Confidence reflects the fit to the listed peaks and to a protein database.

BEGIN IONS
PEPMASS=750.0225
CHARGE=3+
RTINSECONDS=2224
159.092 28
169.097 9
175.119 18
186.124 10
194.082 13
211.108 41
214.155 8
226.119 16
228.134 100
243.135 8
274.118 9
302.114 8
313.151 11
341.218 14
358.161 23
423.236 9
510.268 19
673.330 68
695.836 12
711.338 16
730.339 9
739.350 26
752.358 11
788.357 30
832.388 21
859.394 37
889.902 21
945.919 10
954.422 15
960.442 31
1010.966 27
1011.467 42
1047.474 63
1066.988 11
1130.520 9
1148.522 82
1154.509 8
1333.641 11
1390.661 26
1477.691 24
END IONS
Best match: VQLEDWSGK(+57.02)TSTADYSTFR [0.90]
Modifications: carbamidomethylation on K9
Formula: C98H146N26O35
Calculated monoisotopic mass: 2247.0444 Da
Precursor error: +0.6 ppm
Residues whose order the peaks leave open: V1-Q2, T17-F18
Ion assignments: b2 (228.134); y10 (1148.522); y5 (673.330); y9 (1047.474); y17++ M+1 (1011.467); b2-NH3 (211.108); y7 (859.394); y8 (960.442); y6 (788.357); imm W (159.092); y17++ (1010.966); y12 (1390.661); y13++ (739.350); y13 (1477.691); internal-LED (358.161); y15++ (889.902); y14++ (832.388); y4 (510.268); y1 (175.119); y16++ (954.422); b3 (341.218); y12++ (695.836); y11 (1333.641); y16-NH3++ (945.919); y3 (423.236); internal-WS (274.118); y13-H2O++ (730.339); y10-H2O (1130.520); internal-LE (243.135); internal-DW (302.114)

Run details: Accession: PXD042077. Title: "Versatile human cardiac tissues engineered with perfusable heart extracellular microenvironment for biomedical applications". Organism of origin: Sus scrofa domesticus. Sample details: material: decellularized heart extracellular matrix hydrogel. Cleaved with trypsin. Which instrument and fragmentation? Q Exactive HF and HCD.